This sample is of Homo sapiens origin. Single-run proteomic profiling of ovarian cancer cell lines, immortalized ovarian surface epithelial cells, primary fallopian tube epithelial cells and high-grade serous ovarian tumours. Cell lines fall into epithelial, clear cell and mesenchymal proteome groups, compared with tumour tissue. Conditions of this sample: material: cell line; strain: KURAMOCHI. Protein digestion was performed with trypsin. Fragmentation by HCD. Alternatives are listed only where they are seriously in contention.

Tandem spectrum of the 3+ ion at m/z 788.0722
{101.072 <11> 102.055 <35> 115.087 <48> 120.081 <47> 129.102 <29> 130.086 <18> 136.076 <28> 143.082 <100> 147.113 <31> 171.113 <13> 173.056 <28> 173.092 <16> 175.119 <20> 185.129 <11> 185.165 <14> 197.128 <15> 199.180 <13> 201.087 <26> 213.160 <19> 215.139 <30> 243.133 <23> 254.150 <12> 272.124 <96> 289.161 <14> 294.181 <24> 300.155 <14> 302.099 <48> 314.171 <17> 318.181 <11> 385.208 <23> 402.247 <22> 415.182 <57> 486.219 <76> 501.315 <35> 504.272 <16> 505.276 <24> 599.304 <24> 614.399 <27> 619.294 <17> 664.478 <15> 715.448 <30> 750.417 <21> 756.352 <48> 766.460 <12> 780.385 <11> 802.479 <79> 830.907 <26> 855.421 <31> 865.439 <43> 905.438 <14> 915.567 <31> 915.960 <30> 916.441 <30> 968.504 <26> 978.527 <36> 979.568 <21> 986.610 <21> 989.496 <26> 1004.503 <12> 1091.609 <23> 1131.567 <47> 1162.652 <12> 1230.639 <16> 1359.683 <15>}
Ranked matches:
1) AAELFGLTAEEVYLVHDELDK (probable, 90%)
Modified residues: none
Calculated mass: 2361.1740 Da
From protein: Peptidyl-tRNA hydrolase (PTRH1, Q86Y79)
Protein's organism: Homo sapiens
Measured neutral mass: 2361.195 Da
Interpreted peaks: [(143.082, "b2"), (272.124, "b3"), (115.087, "a2"), (756.352, "y6"), (120.081, "imm. F"), (1131.567, "y9"), (102.055, "imm. E"), (855.421, "y7"), (147.113, "y1"), (915.960, "y16^2"), (129.102, "y1-H2O"), (136.076, "imm. Y"), (968.504, "y8"), (830.907, "y14^2"), (989.496, "y17^2"), (385.208, "b4"), (130.086, "y1-NH3"), (619.294, "y5"), (314.171, "AEL internal"), (1230.639, "y10"), (1359.683, "y11"), (780.385, "y13^2"), (318.181, "LFG internal")]